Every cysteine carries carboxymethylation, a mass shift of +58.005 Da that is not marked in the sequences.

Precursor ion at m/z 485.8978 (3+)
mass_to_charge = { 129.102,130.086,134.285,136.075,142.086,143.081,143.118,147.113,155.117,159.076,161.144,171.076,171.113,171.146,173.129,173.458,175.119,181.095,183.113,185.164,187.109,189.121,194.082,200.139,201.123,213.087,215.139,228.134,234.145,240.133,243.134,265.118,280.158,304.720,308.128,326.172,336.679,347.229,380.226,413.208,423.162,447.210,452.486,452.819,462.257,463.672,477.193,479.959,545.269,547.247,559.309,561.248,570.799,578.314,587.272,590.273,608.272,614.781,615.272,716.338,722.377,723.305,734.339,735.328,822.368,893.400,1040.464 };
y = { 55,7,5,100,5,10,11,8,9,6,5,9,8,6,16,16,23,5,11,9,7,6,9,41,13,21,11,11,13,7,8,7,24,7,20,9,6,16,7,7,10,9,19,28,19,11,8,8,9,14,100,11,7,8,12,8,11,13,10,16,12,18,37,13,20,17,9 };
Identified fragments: 129.102 (y1-H2O), 130.086 (y1-NH3), 147.113 (y1), 200.139 (a2), 228.134 (b2), 308.128 (y2), 423.162 (y3), 447.210 (y8²⁺), 545.269 (b5-H2O), 608.272 (y5), 614.781 (y11²⁺), 723.305 (y6), 822.368 (y7), 893.400 (y8), 1040.464 (y9)
Match: NLSTFAVDGKDCK 0.99
PTMs: only the fixed ones
Molecular formula: C61H98N16O23S
Order not shown by the fragments: N1-L2, S3-T4, G9-K10

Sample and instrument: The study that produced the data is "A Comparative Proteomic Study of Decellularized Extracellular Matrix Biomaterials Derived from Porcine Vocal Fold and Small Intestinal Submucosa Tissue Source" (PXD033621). The sample material stems from Sus scrofa. Sample details: material: vocal fold; treatment: decellularized. Digested with trypsin. Instrument | Orbitrap Fusion.